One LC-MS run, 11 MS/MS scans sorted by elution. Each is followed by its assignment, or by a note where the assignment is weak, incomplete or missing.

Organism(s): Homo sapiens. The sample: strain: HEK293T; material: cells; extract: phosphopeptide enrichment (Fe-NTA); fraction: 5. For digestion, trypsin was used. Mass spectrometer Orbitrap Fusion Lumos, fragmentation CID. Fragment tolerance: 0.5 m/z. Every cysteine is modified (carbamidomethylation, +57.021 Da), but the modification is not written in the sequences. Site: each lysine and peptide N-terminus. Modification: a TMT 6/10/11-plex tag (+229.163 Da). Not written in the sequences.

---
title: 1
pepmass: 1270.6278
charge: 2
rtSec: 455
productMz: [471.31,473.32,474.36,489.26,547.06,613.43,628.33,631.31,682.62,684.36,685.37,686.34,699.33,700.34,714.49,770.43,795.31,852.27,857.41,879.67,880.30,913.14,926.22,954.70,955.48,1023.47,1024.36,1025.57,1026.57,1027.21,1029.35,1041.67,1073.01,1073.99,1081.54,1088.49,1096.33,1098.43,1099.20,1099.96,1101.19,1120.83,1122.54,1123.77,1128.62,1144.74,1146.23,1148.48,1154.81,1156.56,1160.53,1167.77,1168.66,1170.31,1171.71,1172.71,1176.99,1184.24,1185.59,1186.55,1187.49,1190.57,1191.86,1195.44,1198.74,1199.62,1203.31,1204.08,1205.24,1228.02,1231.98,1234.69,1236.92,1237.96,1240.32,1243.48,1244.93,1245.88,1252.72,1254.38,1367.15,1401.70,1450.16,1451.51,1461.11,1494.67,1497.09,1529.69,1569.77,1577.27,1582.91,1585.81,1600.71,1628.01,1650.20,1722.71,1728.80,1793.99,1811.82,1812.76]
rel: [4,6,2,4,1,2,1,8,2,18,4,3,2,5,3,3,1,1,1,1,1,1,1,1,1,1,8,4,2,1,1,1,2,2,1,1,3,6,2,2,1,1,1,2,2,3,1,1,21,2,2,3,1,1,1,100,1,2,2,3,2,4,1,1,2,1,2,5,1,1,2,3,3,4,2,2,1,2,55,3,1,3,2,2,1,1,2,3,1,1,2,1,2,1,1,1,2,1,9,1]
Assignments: y4 631.31; b6 770.43; b13 1401.70; b14 +Q 1529.69; b16 +AQ 1728.80; y5-98 714.49; y14-98 1585.81; b17-98 1811.82; b17-98 13C 1812.76
Sequence: AAQQAASSSGQGQQAQT[Phospho]PTGK (probable, 85%); alternatively another sequence or form (outside chance, 15%)
Calculated monoisotopic mass: 2539.2434 Da; Species: Homo sapiens

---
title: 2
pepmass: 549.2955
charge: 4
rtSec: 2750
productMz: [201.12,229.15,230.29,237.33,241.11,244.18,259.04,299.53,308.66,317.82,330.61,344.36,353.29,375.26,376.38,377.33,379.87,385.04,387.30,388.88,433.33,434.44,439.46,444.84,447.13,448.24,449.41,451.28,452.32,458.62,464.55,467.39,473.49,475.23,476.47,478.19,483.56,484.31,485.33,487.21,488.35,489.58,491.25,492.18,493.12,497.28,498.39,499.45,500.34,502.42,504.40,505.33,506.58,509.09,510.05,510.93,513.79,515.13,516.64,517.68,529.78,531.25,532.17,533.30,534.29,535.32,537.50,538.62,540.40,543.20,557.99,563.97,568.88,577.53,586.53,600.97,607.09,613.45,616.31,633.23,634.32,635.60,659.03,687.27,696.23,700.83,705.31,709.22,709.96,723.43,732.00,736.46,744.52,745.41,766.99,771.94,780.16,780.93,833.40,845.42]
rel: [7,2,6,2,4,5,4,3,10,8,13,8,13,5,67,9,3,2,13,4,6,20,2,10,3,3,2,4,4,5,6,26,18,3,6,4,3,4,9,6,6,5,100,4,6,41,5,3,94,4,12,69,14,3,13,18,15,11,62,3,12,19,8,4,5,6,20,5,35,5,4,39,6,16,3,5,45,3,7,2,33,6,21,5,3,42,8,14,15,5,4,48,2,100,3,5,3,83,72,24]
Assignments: y1 +K 376.38; y2 +E 505.33; y3 +E 634.32; y3^2+ 317.82; y4 +A 705.31; y4^2+ 353.29; b8^2+ 709.96; b9^2+ +A 745.41; b10^2+ +A 780.93; b11^2+ +E 845.42; b10-98^2+ 732.00; y1 13C 377.33
Sequence: KGS[Phospho]ITEYTAAEEK (uncertain, 45%); alternatively KGSITEY[Phospho]TAAEEK (outside chance, 35%); alternatively KGSIT[Phospho]EYTAAEEK (outside chance, 10%)
Same sequence; the site is what is uncertain.
Species: Homo sapiens

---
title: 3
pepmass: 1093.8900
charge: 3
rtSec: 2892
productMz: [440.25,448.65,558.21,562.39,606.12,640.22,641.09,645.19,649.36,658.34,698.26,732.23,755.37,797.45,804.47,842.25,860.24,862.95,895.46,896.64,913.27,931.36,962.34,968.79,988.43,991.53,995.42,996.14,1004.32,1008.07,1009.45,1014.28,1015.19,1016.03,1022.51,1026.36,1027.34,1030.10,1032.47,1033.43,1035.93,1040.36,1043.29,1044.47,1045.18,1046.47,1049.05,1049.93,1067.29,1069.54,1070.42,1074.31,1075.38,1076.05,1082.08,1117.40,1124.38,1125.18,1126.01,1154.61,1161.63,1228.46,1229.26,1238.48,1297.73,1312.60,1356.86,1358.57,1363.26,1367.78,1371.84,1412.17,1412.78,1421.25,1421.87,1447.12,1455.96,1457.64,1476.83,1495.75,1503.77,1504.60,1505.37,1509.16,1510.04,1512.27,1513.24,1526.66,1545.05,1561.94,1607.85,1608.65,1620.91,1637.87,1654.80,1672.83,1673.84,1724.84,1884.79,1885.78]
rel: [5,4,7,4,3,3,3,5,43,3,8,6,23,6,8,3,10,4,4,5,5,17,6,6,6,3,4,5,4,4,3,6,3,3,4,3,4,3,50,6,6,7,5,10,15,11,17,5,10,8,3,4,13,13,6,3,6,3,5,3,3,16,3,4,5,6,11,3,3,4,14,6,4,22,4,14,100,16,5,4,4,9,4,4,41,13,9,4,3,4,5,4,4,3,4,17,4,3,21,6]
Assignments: y5 895.46; y12 1607.85; y17^2+ 1076.05; b3 +EAQ 558.21; b4 +S 645.19; b5 +S 732.23; b6 +Q 860.24; b7 +A 931.36; b8 +T 1032.47; b10 +PV 1228.46; b12 +QT 1457.64; b14 +SQ 1672.83; b16 +PD 1884.79; b22^2+ 1371.84; b23^2+ +V 1421.25; y4-98 440.25; y5-98 797.45; y6-98 896.64; y7-98 1009.45; y8-98^2+ 562.39; y10-98 1297.73; y10-98^2+ 649.36; y12-98^2+ 755.37; y13-98 1637.87; y14-98 1724.84; y14-98^2+ 862.95; y19-98^2+ 1126.01; y20-98^2+ 1161.63; y23-98^2+ 1312.60; b24-98^2+ 1455.96; y17-18^2+ or y17-17^2+ 1067.29; b24^2+ or b25-98^2+ 1504.60; b8 13C 1033.43; b10 13C 1229.26; y12 13C 1608.65; b14 13C 1673.84; b16 13C 1885.78
Sequence: EAQSSQATPVQTSQPDSSNIVKVS[Phospho]PR (secure, 99%)
Calculated monoisotopic mass: 3278.6550 Da; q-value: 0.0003; Species: Homo sapiens

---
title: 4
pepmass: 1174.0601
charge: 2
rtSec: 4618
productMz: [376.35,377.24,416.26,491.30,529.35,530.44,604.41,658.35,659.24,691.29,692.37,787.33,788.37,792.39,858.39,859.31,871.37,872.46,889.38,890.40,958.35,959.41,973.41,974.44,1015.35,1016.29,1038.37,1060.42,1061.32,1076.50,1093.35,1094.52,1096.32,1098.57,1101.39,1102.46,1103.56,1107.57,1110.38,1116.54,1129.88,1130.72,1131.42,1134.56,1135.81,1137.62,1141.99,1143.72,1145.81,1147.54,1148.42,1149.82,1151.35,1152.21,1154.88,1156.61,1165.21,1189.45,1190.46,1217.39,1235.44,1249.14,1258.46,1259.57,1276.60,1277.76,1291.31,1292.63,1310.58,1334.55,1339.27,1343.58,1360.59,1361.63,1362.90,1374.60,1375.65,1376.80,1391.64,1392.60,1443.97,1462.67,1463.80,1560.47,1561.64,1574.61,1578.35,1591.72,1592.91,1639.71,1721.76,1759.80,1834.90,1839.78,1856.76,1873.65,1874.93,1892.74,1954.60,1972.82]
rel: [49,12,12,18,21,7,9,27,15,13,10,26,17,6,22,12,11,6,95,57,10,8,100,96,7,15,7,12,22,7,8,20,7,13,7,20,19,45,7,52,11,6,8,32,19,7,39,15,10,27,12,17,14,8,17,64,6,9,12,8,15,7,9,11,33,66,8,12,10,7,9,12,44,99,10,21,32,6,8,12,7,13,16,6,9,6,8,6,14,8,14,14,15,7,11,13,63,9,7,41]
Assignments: y1 +K 376.35; y2 +D 491.30; y3 +I 604.41; y4 +S 691.29; y5 +T 792.39; y6 +P 889.38; y11 1374.60; b1 +W 416.26; b2 +L 529.35; b3 +E 658.35; b4 +E 787.33; b5 +A 858.39; b6 +D 973.41; b7 +S 1060.42; b8 +S 1147.54; b15 1856.76; y6-18 871.37; y7-18 1038.37; y9-98 1102.46; y11-98 1276.60; y12-98 1391.64; y13-98 1462.67; y14-98 1591.72; b11-98 1360.59; b15-17 1839.78; precursor-18^2+ 1165.21; y1 13C 377.24; b2 13C 530.44; b3 13C 659.24; b4 13C 788.37; b5 13C 859.31; y6 13C 890.40; b8 13C 1148.42
Sequence: WLEEADSSSGS[Phospho]PTSIDK (secure, 98%)
Calculated monoisotopic mass: 2346.1034 Da; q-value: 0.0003; Species: Homo sapiens

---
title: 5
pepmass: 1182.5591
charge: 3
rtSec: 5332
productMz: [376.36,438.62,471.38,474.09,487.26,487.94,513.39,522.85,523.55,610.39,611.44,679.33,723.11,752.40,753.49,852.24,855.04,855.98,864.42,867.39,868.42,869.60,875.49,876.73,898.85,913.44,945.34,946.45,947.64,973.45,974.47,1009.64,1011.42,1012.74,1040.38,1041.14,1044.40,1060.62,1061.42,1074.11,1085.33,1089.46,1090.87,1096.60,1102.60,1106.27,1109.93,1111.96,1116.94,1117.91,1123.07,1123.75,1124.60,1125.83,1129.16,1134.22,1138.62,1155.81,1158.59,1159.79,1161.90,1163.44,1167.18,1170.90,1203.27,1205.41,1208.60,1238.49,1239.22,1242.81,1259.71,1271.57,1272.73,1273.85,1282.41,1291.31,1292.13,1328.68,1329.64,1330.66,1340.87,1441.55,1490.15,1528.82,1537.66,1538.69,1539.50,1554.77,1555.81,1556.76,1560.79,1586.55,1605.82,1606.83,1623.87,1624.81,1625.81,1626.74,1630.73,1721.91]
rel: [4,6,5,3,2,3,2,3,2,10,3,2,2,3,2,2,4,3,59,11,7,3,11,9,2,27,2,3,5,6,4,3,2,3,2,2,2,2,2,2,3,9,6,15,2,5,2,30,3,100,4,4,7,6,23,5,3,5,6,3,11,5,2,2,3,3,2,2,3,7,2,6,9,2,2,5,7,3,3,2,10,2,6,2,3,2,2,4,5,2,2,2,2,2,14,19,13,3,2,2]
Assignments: y1 +K 376.36; y3 +PH 610.39; y6 +PVS[Phospho] 973.45; y12 1630.73; y14^2+ +PP 913.44; b2 +QL 471.38; b5 +PAL 752.40; b6 +D 867.39; b8 +GS 1011.42; b9 +L 1124.60; b10 +M[Oxidation] 1271.57; b11 +G 1328.68; b13 +PE 1554.77; y4-98 679.33; y6-98 875.49; y7-98 946.45; y15-98^2+ 947.64; y18-98^2+ 1089.46; y18-18^2+ 1129.16; b14-98 1623.87; a9 1096.60; y13^2+ or y14-98^2+ 864.42; y3 13C 611.44; b5 13C 753.49; b6 13C 868.42; y6 13C 974.47
Sequence: QLPALDGSLM[Oxidation]GPES[Phospho]PPAQEEEAPVS[Phospho]PHK (secure, 99%)
Calculated monoisotopic mass: 3544.6604 Da; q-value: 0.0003; Species: Homo sapiens

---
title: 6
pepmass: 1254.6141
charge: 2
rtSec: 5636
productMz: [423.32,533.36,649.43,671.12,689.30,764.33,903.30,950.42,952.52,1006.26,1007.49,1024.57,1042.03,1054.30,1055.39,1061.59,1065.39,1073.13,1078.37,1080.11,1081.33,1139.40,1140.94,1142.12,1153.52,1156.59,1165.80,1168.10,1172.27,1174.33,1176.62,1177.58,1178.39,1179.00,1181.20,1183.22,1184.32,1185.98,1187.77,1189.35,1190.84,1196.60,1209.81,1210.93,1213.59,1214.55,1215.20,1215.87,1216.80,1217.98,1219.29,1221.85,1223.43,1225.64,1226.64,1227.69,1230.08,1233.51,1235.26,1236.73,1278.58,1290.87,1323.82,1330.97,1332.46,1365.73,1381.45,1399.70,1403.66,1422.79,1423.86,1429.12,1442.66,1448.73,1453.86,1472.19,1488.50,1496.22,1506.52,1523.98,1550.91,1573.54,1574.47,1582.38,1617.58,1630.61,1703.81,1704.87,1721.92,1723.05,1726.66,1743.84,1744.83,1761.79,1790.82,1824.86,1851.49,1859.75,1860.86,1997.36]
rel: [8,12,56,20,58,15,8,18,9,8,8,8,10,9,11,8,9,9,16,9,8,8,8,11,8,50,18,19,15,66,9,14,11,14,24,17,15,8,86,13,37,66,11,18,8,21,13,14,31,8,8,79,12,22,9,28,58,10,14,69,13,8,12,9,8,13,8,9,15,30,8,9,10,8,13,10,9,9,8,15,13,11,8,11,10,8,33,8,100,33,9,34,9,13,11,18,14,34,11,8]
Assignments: y3 +FTR 423.32; y5 +LI 649.43; y6 +D 764.33; y8 +SV 950.42; y10 +VQ 1177.58; y11 +T 1278.58; y12 +S 1365.73; y13 +G 1422.79; y16 +PTT 1721.92; b3 +DTS 533.36; b16 1859.75; y9-17 1061.59; b5-98 689.30; b10-17 1213.59; b11-98 1233.51; b16-98 1761.79; y10 13C 1178.39; y13 13C 1423.86; y16 13C 1723.05; b16 13C 1860.86
Sequence: DTSSS[Phospho]PTTGSTVQSVDLIFTR (favoured, 65%); alternatively DTSS[Phospho]SPTTGSTVQSVDLIFTR (outside chance, 20%); alternatively another sequence or form (outside chance, 15%)
Same sequence; the site is what is uncertain.

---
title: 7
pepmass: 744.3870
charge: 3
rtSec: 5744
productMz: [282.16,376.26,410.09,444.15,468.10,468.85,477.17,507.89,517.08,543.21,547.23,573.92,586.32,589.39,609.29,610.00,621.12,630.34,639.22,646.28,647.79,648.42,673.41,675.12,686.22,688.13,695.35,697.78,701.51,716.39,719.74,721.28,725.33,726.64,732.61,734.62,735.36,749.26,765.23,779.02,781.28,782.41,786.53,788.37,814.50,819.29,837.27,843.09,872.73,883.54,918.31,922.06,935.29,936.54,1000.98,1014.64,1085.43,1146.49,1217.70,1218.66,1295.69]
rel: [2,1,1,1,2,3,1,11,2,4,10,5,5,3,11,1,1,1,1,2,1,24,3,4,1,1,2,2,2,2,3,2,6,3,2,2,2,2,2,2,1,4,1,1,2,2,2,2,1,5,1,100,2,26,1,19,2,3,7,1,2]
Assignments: y5 547.23; y6 +Q 675.12; y9 +PEL 1014.64; y9^2+ 507.89; y10^2+ +A 543.21; y12^2+ +PI 648.42; b5 837.27; b8 +VPI 1146.49; b9 +A 1217.70; b12^2+ +PEL 779.02; b11-98^2+ 673.41; b9^2+ or b10-98^2+ 609.29; b6 or b16-98^2+ 936.54; b9 13C 1218.66
Sequence: TPES[Phospho]IVPIAPELQPSTSR (favoured, 65%); alternatively T[Phospho]PESIVPIAPELQPSTSR (outside chance, 25%)
Same sequence; the site is what is uncertain.
Species: Homo sapiens

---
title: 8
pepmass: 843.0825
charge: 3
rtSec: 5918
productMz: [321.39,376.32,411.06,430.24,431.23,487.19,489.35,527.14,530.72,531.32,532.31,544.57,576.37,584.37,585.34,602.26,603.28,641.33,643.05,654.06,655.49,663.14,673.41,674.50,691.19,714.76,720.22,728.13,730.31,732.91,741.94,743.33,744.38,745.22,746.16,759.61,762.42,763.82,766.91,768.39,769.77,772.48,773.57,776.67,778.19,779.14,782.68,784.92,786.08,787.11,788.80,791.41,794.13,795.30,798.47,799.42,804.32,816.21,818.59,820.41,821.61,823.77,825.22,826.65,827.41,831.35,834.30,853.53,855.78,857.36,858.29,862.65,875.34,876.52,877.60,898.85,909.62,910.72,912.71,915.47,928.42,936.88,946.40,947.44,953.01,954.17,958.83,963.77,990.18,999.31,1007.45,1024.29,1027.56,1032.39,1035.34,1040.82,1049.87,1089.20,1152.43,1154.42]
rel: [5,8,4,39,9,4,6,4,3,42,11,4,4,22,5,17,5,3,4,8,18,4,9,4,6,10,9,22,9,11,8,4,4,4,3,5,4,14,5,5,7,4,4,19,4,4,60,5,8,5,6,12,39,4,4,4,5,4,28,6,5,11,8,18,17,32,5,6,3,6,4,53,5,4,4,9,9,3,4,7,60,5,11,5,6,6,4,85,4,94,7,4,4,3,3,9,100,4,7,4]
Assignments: y4 430.24; y5 +T 531.32; y7 +AA 673.41; y8 +M 804.32; y10 +AA 946.40; b8 1152.43; b13^2+ 791.41; b15^2+ +AA 862.65; b16^2+ +M 928.42; b17^2+ +A 963.77; b18^2+ +A 999.31; b19^2+ +T 1049.87; y6-18 584.37; b12-18^2+ 732.91; b13-18^2+ 782.68; y6 or y13^2+ 602.26; y4 13C 431.23; y5 13C 532.31; y7 13C 674.50; y10 13C 947.44
Sequence: TDTS[Phospho]PVLETAGTVAAMAATPSAR (favoured, 75%); alternatively TDT[Phospho]SPVLETAGTVAAMAATPSAR (outside chance, 10%); alternatively T[Phospho]DTSPVLETAGTVAAMAATPSAR (outside chance, 5%); alternatively TDTSPVLET[Phospho]AGTVAAMAATPSAR (outside chance, 5%)
Same sequence; the site is what is uncertain.
Species: Homo sapiens

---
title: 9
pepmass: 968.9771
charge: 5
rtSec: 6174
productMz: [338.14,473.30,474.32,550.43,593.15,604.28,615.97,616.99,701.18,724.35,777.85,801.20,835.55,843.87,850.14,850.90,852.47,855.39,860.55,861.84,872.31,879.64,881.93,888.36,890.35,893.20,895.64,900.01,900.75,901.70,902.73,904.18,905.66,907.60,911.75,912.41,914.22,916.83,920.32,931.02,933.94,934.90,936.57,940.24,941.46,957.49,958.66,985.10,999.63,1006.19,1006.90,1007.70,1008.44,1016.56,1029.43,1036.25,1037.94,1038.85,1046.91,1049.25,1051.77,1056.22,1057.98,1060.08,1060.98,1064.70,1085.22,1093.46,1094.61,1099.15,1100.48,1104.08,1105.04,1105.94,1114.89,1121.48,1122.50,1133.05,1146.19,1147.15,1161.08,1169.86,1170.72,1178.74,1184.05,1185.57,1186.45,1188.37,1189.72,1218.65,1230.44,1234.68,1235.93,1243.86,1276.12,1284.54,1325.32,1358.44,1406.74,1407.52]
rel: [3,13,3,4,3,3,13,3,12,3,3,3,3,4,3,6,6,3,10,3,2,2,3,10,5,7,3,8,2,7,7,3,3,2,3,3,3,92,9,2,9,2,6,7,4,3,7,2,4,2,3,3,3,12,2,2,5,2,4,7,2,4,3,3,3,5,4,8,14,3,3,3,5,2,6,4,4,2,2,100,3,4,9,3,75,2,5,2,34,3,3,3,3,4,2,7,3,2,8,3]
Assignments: y4 473.30; y5 +M 604.28; b4 724.35; b8 1230.44; b8^2+ 615.97; y4 13C 474.32
Sequence: FSEMM[Oxidation]NNMGGDEDVDLPEVDGADDDS[Phospho]QDS[Phospho]DDEKMPDLE (uncertain, 50%); alternatively FSEMMNNM[Oxidation]GGDEDVDLPEVDGADDDS[Phospho]QDS[Phospho]DDEKMPDLE (outside chance, 30%); alternatively FSEM[Oxidation]MNNMGGDEDVDLPEVDGADDDS[Phospho]QDS[Phospho]DDEKMPDLE (outside chance, 10%)
Same sequence; the site is what is uncertain.
Species: Homo sapiens

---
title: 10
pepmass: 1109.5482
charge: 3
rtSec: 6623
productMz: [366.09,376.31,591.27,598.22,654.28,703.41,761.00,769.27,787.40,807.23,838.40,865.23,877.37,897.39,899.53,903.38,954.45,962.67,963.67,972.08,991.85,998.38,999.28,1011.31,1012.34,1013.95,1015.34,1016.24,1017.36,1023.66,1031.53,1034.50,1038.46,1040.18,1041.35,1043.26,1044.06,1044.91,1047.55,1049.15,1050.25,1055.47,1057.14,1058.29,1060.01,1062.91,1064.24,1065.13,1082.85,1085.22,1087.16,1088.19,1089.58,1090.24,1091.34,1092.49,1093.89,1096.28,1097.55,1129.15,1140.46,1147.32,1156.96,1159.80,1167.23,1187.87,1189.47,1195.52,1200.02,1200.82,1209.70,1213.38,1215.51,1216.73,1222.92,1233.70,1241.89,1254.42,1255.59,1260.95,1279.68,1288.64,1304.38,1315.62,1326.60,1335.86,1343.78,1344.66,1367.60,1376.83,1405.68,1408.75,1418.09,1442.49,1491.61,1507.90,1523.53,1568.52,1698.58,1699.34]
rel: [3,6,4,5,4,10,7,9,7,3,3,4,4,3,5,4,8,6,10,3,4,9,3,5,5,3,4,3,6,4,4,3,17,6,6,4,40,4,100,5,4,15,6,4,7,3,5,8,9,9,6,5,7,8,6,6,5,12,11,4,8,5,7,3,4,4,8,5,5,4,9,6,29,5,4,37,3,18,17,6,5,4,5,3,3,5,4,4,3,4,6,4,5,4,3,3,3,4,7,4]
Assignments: y1 +K 376.31; y3 +SQ 591.27; y5 +PV 787.40; y6 +S[Phospho] 954.45; y8 +LQ 1195.52; y10 +PL 1405.68; y10^2+ 703.41; y16^2+ 1047.55; y20^2+ 1279.68; b5 769.27; b9 1233.70; y16-18^2+ 1038.46; b9-18 1215.51
Sequence: DPLTLS[Phospho]PTVPETDMDPLLQS[Phospho]PVSQK (probable, 95%)
Calculated monoisotopic mass: 3325.6211 Da; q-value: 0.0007; Species: Homo sapiens

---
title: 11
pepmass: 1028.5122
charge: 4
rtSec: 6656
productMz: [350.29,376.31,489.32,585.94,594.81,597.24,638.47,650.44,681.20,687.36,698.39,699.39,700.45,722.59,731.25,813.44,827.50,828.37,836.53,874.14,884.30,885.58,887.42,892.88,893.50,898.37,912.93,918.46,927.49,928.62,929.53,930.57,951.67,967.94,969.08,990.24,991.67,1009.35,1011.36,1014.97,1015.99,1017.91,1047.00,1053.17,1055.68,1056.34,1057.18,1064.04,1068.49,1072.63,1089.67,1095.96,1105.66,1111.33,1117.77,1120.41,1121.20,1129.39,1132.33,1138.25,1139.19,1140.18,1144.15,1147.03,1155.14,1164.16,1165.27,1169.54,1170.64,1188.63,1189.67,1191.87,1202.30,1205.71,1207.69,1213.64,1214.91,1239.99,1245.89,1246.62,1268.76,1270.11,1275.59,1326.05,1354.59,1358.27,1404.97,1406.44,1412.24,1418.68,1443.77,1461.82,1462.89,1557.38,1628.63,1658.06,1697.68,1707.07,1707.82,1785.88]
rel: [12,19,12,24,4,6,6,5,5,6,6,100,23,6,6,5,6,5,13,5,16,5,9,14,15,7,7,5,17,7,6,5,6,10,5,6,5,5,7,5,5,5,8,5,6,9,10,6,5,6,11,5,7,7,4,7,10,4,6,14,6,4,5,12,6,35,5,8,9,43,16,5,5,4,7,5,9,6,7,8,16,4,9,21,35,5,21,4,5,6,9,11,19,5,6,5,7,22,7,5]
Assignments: y1 +K 376.31; y2 +L 489.32; y4 +PL 699.39; y4^2+ 350.29; y5 +Q 827.50; y17^2+ 1015.99; y19^2+ +S[Phospho]E 1164.16; y22^2+ +PLL 1326.05; y23^2+ +G 1354.59; y24^2+ +E 1418.68; b5 687.36; b9 1089.67; b10 +V 1188.63; b11 +S 1275.59; b12 +E 1404.97; b13 +G 1461.82; b15^2+ +PL 836.53; b21^2+ 1169.54; b31^2+ 1707.07; b10-18 1170.64; b17-98^2+ 927.49; b20-98^2+ 1064.04; b7 or y14^2+ 887.42; b17-18^2+ or b17-17^2+ 967.94; b23-18^2+ or y21-17^2+ 1268.76; b13-18 or b27-98^2+ 1443.77; y4 13C 700.45; b10 13C 1189.67
Sequence: ISLGSSIDSVSEGPLLS[Phospho]EGSLSEEEGDQDGQPLLK (favoured, 70%); alternatively ISLGSSIDSVSEGPLLSEGS[Phospho]LSEEEGDQDGQPLLK (outside chance, 15%); alternatively ISLGSSIDSVSEGPLLSEGSLS[Phospho]EEEGDQDGQPLLK (outside chance, 10%)
Same sequence; the site is what is uncertain.
Species: Homo sapiens